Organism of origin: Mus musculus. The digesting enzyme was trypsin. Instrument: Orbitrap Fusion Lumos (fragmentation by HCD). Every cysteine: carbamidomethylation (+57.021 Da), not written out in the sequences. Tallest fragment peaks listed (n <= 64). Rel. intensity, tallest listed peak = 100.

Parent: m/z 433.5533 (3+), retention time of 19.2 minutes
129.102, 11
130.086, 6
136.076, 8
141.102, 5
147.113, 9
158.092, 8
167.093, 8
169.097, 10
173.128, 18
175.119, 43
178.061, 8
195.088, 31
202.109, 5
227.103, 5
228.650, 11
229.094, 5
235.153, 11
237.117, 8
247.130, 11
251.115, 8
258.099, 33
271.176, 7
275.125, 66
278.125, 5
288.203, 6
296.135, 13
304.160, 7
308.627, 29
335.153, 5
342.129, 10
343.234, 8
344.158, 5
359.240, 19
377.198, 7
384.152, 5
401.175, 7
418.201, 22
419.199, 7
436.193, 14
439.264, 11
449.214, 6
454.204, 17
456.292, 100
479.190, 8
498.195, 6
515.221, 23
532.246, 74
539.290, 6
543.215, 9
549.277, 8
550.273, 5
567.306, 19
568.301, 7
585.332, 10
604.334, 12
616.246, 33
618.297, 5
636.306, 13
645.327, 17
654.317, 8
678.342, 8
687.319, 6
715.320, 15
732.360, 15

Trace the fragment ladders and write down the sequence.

Since the precursor at m/z 433.5533 has charge 3+, its neutral mass is 1297.638 Da.

y ions: C-terminus first, starting mass water plus a proton (19.018):
y1 175.119: +156.101 = R
y2 304.160: +129.041 = E
y3 418.201: +114.041 = N
y4 532.246: +114.045 = N
y5 645.327: +113.081 = L/I
y6 732.360: +87.033 = S
Interval from the last y ion to the full peptide (MH+): 566.29 = an unassigned stretch

b ions in order from the N-terminus, measured from a proton (1.007):
b2 195.088: +194.081 = perhaps G + H (order unknown)
b3 296.135: +101.047 = T
b5 454.204: +158.069 = perhaps A + S, or G + T (order unknown)
b7 654.317: +200.113 = perhaps L/I + S, or T + V (order unknown)

b 454.204 plus y 732.360 differs from the neutral mass plus two protons by 113.09 = L/I

These steps get as far as <gap 194.081>T<gap 158.069>LSLNNER, leaving the gaps open. Leu and Ile weigh the same, so both are written L.

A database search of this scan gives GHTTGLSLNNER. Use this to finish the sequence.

GH accounts for the 194.081 gap (calc. 194.080).
TG accounts for the 158.069 gap (calc. 158.069).
Peptide mass: 1297.637 Da (calculated).

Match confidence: 0.99
Marked peaks:
- y4, 532.25
- y1, 175.12
- b2, 195.09
- y4-NH3, 515.22
- y3, 418.20
- b5, 454.20
- y5, 645.33
- y6, 732.36
- b5-H2O, 436.19
- b7-H2O, 636.31
- b3, 296.14
- b6-H2O, 549.28
- b7, 654.32
- y1-NH3, 158.09
- a2, 167.09
- y2, 304.16
- y3-NH3, 401.18
- b3-H2O, 278.13
Probable co-eluting peptide: HHPEDVEPALR/3 at m/z 433.89, with b2 275.13, y2 288.20, y3 359.24, y4 456.29, y5 585.33, b5 616.25